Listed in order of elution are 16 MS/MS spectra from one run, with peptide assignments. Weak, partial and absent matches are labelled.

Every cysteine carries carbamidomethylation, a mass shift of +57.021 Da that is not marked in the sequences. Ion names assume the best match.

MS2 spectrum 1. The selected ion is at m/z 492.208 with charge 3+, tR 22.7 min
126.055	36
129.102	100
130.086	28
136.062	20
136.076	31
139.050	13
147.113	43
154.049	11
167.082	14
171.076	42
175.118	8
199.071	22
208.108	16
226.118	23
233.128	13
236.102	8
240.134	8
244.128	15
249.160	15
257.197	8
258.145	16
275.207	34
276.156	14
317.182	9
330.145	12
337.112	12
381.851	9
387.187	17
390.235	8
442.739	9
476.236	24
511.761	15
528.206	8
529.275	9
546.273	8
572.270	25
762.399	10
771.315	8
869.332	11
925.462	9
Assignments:
y1 +K: 147.113
y2 +K: 275.207
y3 +D: 390.235
y5^2 +DK: 317.182
y6 +E: 762.399
y7 +Y: 925.462
y8^2 +P: 511.761
b2 +[-17.0265]-QS: 199.071
y1-H2O: 129.102
y1-NH3: 130.086
y2-H2O: 257.197
y9-H3PO4^2: 546.273
a2: 171.076
imm. Y: 136.076
Proposed peptides:
* [-17.0265]-QSSS[+79.9663]PYEDKDKK, near certain, 98%
Intensity explained: 50%; Source protein: Serine/arginine repetitive matrix protein 2 (Srrm2, Q8BTI8); Neutral mass: 1473.602 Da

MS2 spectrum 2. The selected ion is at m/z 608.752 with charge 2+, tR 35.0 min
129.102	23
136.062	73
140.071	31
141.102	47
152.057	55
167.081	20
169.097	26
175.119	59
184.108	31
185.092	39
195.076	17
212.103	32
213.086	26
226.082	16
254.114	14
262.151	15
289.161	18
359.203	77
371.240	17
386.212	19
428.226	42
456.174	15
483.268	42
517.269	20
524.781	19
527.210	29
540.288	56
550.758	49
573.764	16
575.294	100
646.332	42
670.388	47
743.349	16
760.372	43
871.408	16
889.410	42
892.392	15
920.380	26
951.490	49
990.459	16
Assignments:
y1 +R: 175.119
y2 +S: 262.151
y3 +P: 359.203
y4-H3PO4: 428.226
y5-H3PO4: 575.294
y6-H3PO4: 646.332
y7-H3PO4: 760.372
y8-H3PO4: 889.410
y9-H3PO4: 990.459
b2-H2O: 212.103
b2-NH3: 213.086
b4-NH3: 456.174
b5-NH3: 527.210
Proposed peptides:
* QTENAFS[+79.9663]PSR, near certain, 99%
Intensity explained: 40%; Source protein: Caldesmon 1 (Cald1, E9QA16); Neutral mass: 1215.489 Da

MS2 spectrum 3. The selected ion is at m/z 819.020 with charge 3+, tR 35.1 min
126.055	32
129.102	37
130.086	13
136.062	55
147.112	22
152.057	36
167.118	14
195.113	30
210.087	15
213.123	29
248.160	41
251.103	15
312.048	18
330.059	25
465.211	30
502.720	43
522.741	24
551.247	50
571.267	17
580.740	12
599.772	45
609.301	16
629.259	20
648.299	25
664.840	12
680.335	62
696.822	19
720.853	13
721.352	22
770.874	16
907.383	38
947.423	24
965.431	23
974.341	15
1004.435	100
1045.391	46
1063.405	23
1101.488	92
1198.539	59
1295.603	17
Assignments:
y1 +K: 147.112
y4 +SCA: 465.211
y8: 907.383
y9 +P: 1004.435
y9^2: 502.720
y10 +P: 1101.488
y10^2: 551.247
y11 +P: 1198.539
y11^2: 599.772
y12 +P: 1295.603
y12^2: 648.299
y13^2 +P: 696.822
b9: 1063.405
b10^2 +P: 580.740
b11^2 +P: 629.259
y1-H2O: 129.102
y1-NH3: 130.086
b9-H3PO4: 965.431
b9-H2O: 1045.391
internal PP-CO: 167.118
internal PP: 195.113
internal PPREE: 609.301
internal PPREEA: 680.335
Proposed peptides:
* ESS[+79.9663]PPREEAPPPPPPTEDSCAK, likely, 70%
* ES[+79.9663]SPPREEAPPPPPPTEDSCAK, long shot, 20%
Source protein: DNA-binding protein SATB2 (Satb2, Q8VI24); Neutral mass: 2454.038 Da

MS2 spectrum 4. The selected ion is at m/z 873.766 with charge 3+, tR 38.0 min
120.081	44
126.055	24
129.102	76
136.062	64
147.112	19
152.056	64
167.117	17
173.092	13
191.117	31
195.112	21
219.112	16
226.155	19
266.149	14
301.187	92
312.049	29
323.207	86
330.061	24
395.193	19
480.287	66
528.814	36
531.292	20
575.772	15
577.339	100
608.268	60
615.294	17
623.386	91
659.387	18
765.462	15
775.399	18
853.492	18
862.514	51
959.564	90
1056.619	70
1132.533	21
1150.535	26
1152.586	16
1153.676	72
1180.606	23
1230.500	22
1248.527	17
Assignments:
y1 +K: 147.112
y3 +PG: 301.187
y6 +PPK: 623.386
y8 +AA: 765.462
y9 +P: 862.514
y10 +P: 959.564
y10^2: 480.287
y11 +P: 1056.619
y11^2: 528.814
y12 +P: 1153.676
y12^2: 577.339
b2 +FA: 219.112
y1-H2O: 129.102
a2: 191.117
internal PP-CO: 167.117
internal PP: 195.112
internal PK: 226.155
internal APP: 266.149
internal PPK: 323.207
internal PPAE: 395.193
internal PPPPAA: 531.292
imm. F: 120.081
Proposed peptides:
* FAPPAESGS[+79.9663]PSKETPPPPAAPPKPGK, toss-up, 45%
* FAPPAESGSPS[+79.9663]KETPPPPAAPPKPGK, long shot, 15%
* FAPPAESGSPSKET[+79.9663]PPPPAAPPKPGK, long shot, 15%
* FAPPAES[+79.9663]GSPSKETPPPPAAPPKPGK, long shot, 10%
Source protein: Ras association (RalGDS/AF-6) and pleckstrin homology domains 1 (Raph1, F2Z3U3); Neutral mass: 2618.276 Da

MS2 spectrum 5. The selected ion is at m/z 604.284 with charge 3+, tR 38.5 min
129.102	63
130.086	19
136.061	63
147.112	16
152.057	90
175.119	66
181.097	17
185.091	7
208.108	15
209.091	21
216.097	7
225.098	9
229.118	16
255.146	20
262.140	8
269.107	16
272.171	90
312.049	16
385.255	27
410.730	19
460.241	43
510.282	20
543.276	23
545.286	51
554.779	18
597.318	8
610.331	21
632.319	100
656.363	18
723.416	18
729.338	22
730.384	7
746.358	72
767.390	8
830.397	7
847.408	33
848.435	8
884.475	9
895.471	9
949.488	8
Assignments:
y1 +R: 175.119
y2 +P: 272.171
y3 +I: 385.255
y4 +C: 545.286
y5 +S: 632.319
y6 +N: 746.358
y7 +T: 847.408
b4: 510.282
b5 +S: 597.318
y2-NH3: 255.146
y6-NH3: 729.338
internal TN: 216.097
internal HS: 225.098
internal MH: 269.107
Proposed peptides:
* KLMHSSS[+79.9663]LTNSCIPR, toss-up, 50%
* KLMHSS[+79.9663]SLTNSCIPR, toss-up, 45%
* KLMHS[+79.9663]SSLTNSCIPR, long shot, 5%
Source protein: 3',5'-cyclic-AMP phosphodiesterase 4D (Pde4d, Q01063); Neutral mass: 1809.830 Da

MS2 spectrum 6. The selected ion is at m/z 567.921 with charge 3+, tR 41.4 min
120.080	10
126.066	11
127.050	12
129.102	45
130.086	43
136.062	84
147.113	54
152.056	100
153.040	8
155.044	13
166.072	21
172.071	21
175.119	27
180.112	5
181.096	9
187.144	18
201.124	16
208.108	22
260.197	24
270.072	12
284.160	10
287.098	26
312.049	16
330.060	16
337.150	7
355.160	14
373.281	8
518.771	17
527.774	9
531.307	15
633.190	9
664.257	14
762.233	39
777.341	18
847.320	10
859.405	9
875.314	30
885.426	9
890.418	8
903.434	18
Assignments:
y1 +R: 175.119
y4 +PMK: 531.307
b2 +GN: 172.071
b3 +D: 287.098
y8-H3PO4: 903.434
b2-NH3: 155.044
b3-NH3: 270.072
Proposed peptides:
* GNDLSTISDTS[+79.9663]PMKR, toss-up, 55%
* GNDLSTIS[+79.9663]DTSPMKR, long shot, 25%
* GNDLSTISDT[+79.9663]SPMKR, long shot, 10%
* something unlisted, long shot, 10%
Source protein: Voltage-dependent P/Q-type calcium channel subunit alpha-1A (Cacna1a, P97445); Neutral mass: 1700.741 Da

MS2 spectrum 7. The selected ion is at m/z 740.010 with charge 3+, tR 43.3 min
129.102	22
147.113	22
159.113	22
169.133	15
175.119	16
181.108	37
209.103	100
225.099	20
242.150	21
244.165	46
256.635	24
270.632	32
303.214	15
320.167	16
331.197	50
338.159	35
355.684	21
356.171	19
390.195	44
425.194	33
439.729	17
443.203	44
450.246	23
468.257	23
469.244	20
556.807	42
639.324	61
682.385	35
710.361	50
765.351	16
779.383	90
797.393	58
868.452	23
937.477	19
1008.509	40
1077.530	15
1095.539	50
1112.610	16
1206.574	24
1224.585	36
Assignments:
y1 +K: 147.113
y2 +P: 244.165
y3 +S: 331.197
y4 +H: 468.257
y6 +TL: 682.385
y8 +GE: 868.452
b2 +HA: 209.103
b3 +F: 356.171
b4 +S: 443.203
b5^2 +P: 270.632
b6 +V: 639.324
b6^2: 320.167
b7 +A: 710.361
b7^2: 355.684
b8 +S: 797.393
y1-H2O: 129.102
y4-H2O: 450.246
y9-H3PO4: 937.477
y9-H3PO4^2: 469.244
y10-H3PO4: 1008.509
y11-H3PO4: 1095.539
y12-H3PO4: 1224.585
b3-H2O: 338.159
b4-H2O: 425.194
b8-H2O: 779.383
b8-H2O^2: 390.195
b9-H2O^2: 439.729
a2: 181.108
internal HS: 225.099
Proposed peptides:
* HAFSPVASVESAS[+79.9663]GETLHSPK, near certain, 98%
Intensity explained: 83%; Source protein: Alpha-2-HS-glycoprotein (Ahsg, P29699); Neutral mass: 2217.008 Da

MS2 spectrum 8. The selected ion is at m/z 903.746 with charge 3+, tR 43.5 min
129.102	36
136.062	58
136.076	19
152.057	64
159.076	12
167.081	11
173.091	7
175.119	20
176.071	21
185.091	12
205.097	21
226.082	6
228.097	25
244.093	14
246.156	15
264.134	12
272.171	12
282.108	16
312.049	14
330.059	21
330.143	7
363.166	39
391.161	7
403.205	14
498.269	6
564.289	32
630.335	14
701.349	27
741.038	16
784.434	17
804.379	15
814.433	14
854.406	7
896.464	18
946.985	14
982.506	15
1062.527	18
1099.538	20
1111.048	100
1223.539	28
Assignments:
y1 +R: 175.119
y5: 564.289
y6 +H: 701.349
y7 +L: 814.433
y17^2: 896.464
y18^2 +T: 946.985
y19^2 +A: 982.506
y20^2 +C: 1062.527
y21^2 +P: 1111.048
b2 +SA: 159.076
b3-H3PO4: 228.097
b4-H3PO4: 391.161
imm. Y: 136.076
Proposed peptides:
* SAS[+79.9663]YPCATPRPGAPETTALHGGFQR, very likely, 85%
* S[+79.9663]ASYPCATPRPGAPETTALHGGFQR, long shot, 5%
Intensity explained: 38%; Source protein: Autophagy-related protein 9A (Atg9a, Q68FE2); Neutral mass: 2708.216 Da

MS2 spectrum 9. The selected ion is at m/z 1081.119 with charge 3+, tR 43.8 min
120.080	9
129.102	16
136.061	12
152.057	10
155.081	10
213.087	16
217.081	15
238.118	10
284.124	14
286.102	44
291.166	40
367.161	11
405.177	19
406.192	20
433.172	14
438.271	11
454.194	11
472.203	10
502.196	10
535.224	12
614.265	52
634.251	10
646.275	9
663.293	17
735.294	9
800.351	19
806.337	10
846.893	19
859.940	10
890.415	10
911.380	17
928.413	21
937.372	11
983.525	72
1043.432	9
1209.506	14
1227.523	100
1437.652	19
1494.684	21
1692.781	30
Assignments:
y3 +SGK: 291.166
y4 +D: 406.192
y6 +QE: 663.293
y7 +H: 800.351
y8 +Q: 928.413
y9 +D: 1043.432
y11 +PS: 1227.523
y11^2: 614.265
y13 +PL: 1437.652
y14 +G: 1494.684
y16 +PT: 1692.781
y16^2: 846.893
y17^2 +S: 890.415
y23^2: 1209.506
b2 +TD: 217.081
b9: 911.380
y1-H2O: 129.102
y6-NH3: 646.275
b3-H2O: 286.102
b4-H2O: 433.172
b6-H2O: 634.251
b7-H2O: 735.294
b8-H2O: 806.337
internal GP: 155.081
internal PD: 213.087
internal PDA: 284.124
internal PDATS: 472.203
imm. F: 120.080
Proposed peptides:
* TDSFSNTASS[+79.9663]PDATSPTGPLPSDQHQEDSGK, toss-up, 50%
* TDSFSNTAS[+79.9663]SPDATSPTGPLPSDQHQEDSGK, long shot, 20%
* TDSFSNTASSPDATS[+79.9663]PTGPLPSDQHQEDSGK, long shot, 10%
* something unlisted, long shot, 20%
Neutral mass: 3240.335 Da

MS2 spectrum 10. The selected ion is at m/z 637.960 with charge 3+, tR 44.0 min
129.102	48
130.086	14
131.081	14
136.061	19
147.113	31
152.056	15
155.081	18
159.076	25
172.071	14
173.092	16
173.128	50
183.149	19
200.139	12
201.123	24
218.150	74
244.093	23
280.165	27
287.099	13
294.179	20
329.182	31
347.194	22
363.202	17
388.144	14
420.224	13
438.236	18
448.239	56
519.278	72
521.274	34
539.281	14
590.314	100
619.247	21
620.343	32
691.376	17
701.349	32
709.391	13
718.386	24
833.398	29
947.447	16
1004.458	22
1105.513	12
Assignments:
y1 +K: 147.113
y2 +A: 218.150
y3 +E: 347.194
y4 +T: 448.239
y5 +A: 519.278
y6 +A: 590.314
y8 +DQ: 833.398
y9 +N: 947.447
y10 +G: 1004.458
y11 +T: 1105.513
b2 +TG: 159.076
y1-H2O: 129.102
y1-NH3: 130.086
y2-H2O: 200.139
y2-NH3: 201.123
y3-H2O: 329.182
y7-NH3: 701.349
b5-H3PO4: 438.236
b6-H3PO4: 539.281
b6-H2O: 619.247
b8-H3PO4: 709.391
a2: 131.081
internal AT-H2O: 155.081
internal GN: 172.071
internal AT: 173.092
internal DQ: 244.093
internal GND: 287.099
internal TGND: 388.144
Proposed peptides:
* TGS[+79.9663]PLTVATGNDQAATEAK, very likely, 95%
Intensity explained: 73%; Source protein: SH3-containing GRB2-like protein 3-interacting protein 1 (Sgip1, Q8VD37); Neutral mass: 1910.858 Da

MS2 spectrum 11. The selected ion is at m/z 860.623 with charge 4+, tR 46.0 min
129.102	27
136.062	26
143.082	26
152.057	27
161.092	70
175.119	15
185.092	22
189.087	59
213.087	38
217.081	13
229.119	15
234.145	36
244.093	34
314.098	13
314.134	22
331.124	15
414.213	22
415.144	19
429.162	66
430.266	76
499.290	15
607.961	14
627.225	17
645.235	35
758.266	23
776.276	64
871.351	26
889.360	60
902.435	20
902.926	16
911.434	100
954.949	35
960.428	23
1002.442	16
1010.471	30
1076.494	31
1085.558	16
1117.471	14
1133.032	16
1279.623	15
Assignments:
y2 +SK: 234.145
y4 +PV: 430.266
y17^2: 960.428
b2 +TS: 189.087
y1-H2O: 129.102
y5-H3PO4: 499.290
y10-H3PO4: 1085.558
y12-H3PO4: 1279.623
y17-H3PO4^2: 911.434
y18-H3PO4^2: 954.949
y20-H3PO4^2: 1076.494
y21-H3PO4^2: 1133.032
a2: 161.092
internal SP: 185.092
internal PD: 213.087
internal DT: 217.081
internal ID: 229.119
internal DQ: 244.093
internal PDT: 314.134
internal DQS: 331.124
internal PSDD: 415.144
internal PDTD: 429.162
internal PDTDSE: 645.235
Proposed peptides:
* TSPDTDSEMLIDQSPSDDKGHTEENLS[+79.9663]PVSK, very likely, 90%
Intensity explained: 65%; Source protein: Soluble lamin-associated protein of 75 kDa (Fam169a, Q5XG69); Neutral mass: 3438.463 Da

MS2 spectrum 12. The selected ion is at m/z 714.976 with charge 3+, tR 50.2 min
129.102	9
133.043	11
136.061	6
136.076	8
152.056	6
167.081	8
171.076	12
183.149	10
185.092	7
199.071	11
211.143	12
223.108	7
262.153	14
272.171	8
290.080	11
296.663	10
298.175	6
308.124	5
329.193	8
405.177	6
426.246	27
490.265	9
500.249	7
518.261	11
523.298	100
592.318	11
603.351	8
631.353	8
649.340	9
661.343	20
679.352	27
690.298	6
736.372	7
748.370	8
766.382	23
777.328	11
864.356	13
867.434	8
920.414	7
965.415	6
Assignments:
y2 +PR: 272.171
y3 +G: 329.193
y4 +P: 426.246
y5 +P: 523.298
y5^2: 262.153
y6 +S[+79.9663]: 690.298
y7 +S: 777.328
y8 +S: 864.356
y9 +T: 965.415
b2 +LP: 211.143
b3 +S: 298.175
b5 +YG: 518.261
b8 +LCE: 920.414
y6-H3PO4: 592.318
y6-H3PO4^2: 296.663
y7-H3PO4: 679.352
y8-H3PO4: 766.382
y9-H3PO4: 867.434
b5-H2O: 500.249
a2: 183.149
a5: 490.265
internal PS-H2O: 167.081
internal PS: 185.092
internal CE: 290.080
internal SYG: 308.124
internal PSYG: 405.177
imm. C(cam): 133.043
imm. Y: 136.076
Proposed peptides:
* LPSYGLCESGNTSSS[+79.9663]PPGPR, near certain, 99%
Intensity explained: 78%; Source protein: Calcium-binding and coiled-coil domain-containing protein 1 (Calcoco1, Q8CGU1); Neutral mass: 2141.906 Da

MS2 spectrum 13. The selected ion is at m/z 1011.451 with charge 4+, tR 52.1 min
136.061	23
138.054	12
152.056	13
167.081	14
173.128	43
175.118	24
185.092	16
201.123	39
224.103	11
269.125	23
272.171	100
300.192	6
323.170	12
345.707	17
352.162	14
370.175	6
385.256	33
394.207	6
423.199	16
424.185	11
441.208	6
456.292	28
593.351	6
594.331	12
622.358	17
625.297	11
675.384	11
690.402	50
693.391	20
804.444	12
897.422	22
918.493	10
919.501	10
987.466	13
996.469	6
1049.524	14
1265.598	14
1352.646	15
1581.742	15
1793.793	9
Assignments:
y1 +R: 175.118
y2 +P: 272.171
y3 +I: 385.256
y4 +A: 456.292
y5 +H: 593.351
y6 +P: 690.402
y6^2: 345.707
y7 +N: 804.444
y8 +N: 918.493
y9 +M: 1049.524
y11 +SE: 1265.598
y12 +S: 1352.646
y15 +GTA: 1581.742
y17 +PD: 1793.793
y17^2: 897.422
y19^2 +PT: 996.469
b2 +TV: 201.123
b3 +V: 300.192
y7-NH3^2: 394.207
y19-H2O^2: 987.466
b7-H3PO4: 622.358
b8-H3PO4: 693.391
a2: 173.128
internal PS-H2O: 167.081
internal PS: 185.092
internal PGN: 269.125
internal PGNT: 370.175
internal PGNTA: 441.208
y8 13C: 919.501
Proposed peptides:
* TVVGPS[+79.9663]VAPGNTAPSPSSPTS[+79.9663]PTPDGTASSEMNNPHAIPR, long shot, 10%
* TVVGPSVAPGNTAPS[+79.9663]PSSPTS[+79.9663]PTPDGTASSEMNNPHAIPR, long shot, 10%
* TVVGPS[+79.9663]VAPGNTAPSPSS[+79.9663]PTSPTPDGTASSEMNNPHAIPR, long shot, 10%
* TVVGPSVAPGNTAPS[+79.9663]PSS[+79.9663]PTSPTPDGTASSEMNNPHAIPR, long shot, 10%
* something unlisted, toss-up, 60%
Neutral mass: 4041.775 Da

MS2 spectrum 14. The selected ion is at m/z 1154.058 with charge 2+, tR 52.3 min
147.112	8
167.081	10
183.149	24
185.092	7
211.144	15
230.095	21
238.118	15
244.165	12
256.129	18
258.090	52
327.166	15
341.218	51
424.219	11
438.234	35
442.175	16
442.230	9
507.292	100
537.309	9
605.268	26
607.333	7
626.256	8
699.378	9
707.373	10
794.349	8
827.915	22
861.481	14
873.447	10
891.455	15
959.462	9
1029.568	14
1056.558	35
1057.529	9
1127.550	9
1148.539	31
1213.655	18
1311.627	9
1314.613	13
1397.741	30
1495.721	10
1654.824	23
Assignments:
y1 +K: 147.112
y2 +P: 244.165
y3 +P: 341.218
y5 +PS[+79.9663]: 605.268
y9: 959.462
y11 +PA: 1127.550
y13 +PS: 1311.627
y15 +PS: 1495.721
b5: 442.230
y5-H3PO4: 507.292
y9-H3PO4: 861.481
y11-H3PO4: 1029.568
y13-H3PO4: 1213.655
y13-H3PO4^2: 607.333
y15-H3PO4: 1397.741
y15-H3PO4^2: 699.378
y17-H3PO4: 1654.824
y17-H3PO4^2: 827.915
b3-H2O: 256.129
b4-H2O: 327.166
b5-H2O: 424.219
b6-H2O: 537.309
internal PS-H2O: 167.081
internal PI-CO: 183.149
internal PS: 185.092
internal PI: 211.144
internal PC-CO: 230.095
internal PC: 258.090
internal PCPS: 442.175
internal PCPSPS: 626.256
Proposed peptides:
* VSSAPIPCPSPSPAPSAVPS[+79.9663]PPK, very likely, 90%
Intensity explained: 77%; Source protein: BAG family molecular chaperone regulator 3 (Bag3, Q9JLV1); Neutral mass: 2306.101 Da

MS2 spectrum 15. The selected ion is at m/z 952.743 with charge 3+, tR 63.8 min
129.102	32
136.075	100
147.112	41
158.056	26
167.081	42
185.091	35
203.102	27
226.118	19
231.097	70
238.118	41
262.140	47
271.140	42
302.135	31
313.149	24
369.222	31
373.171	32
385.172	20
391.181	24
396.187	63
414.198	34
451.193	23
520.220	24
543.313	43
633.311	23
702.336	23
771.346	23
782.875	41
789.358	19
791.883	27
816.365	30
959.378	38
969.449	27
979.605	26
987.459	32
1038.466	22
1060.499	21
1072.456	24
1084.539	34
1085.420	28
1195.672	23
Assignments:
y1 +K: 147.112
y2 +D: 262.140
y3 +E: 391.181
y4 +E: 520.220
y5 +L: 633.311
y9: 1085.420
b2 +TE: 231.097
b3 +A: 302.135
b8: 816.365
y1-H2O: 129.102
y3-H2O: 373.171
y6-H3PO4: 702.336
y7-H3PO4: 789.358
y9-H3PO4: 987.459
b4-H2O: 385.172
b10-H2O: 1060.499
a2: 203.102
internal PS-H2O: 167.081
internal PS: 185.091
internal PSAG: 313.149
internal QGLD: 414.198
imm. Y: 136.075
Proposed peptides:
* TEATQGLDYVPSAGTIS[+79.9663]PTSS[+79.9663]LEEDK, toss-up, 60%
* TEATQGLDYVPSAGTIS[+79.9663]PTS[+79.9663]SLEEDK, long shot, 15%
* TEATQGLDYVPSAGT[+79.9663]ISPTSS[+79.9663]LEEDK, long shot, 5%
* something unlisted, long shot, 20%
Source protein: Microtubule-associated protein 1A (Map1a, Q9QYR6); Neutral mass: 2855.207 Da

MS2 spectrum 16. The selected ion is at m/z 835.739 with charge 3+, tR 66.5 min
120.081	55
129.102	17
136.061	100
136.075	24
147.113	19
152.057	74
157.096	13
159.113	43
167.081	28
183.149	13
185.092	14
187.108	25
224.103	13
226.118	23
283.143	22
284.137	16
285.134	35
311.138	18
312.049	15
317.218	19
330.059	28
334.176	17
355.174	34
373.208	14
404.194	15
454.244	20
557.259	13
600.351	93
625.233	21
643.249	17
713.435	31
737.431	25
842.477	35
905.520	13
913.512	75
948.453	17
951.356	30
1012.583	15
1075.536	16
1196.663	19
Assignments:
y1 +K: 147.113
y3 +AV: 317.218
y3^2: 159.113
y5 +PW: 600.351
y6 +L: 713.435
y7 +E: 842.477
y8 +A: 913.512
y9 +V: 1012.583
y11 +PS: 1196.663
b2 +FH: 285.134
b8: 951.356
y1-H2O: 129.102
b6-H3PO4: 643.249
internal PS-CO: 157.096
internal PS-H2O: 167.081
internal PS: 185.092
internal SV: 187.108
internal PW: 284.137
internal PWA: 355.174
internal PWAV: 454.244
imm. F: 120.081
Proposed peptides:
* FHDSSS[+79.9663]PLLTSGPSVAELPWAVK, toss-up, 60%
* FHDSS[+79.9663]SPLLTSGPSVAELPWAVK, long shot, 20%
* FHDS[+79.9663]SSPLLTSGPSVAELPWAVK, long shot, 15%
Source protein: Epidermal growth factor receptor substrate 15 (Eps15, P42567); Neutral mass: 2504.195 Da

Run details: Species: Mus musculus. The enzyme used for digestion was trypsin. Instrument for these spectra: Q Exactive.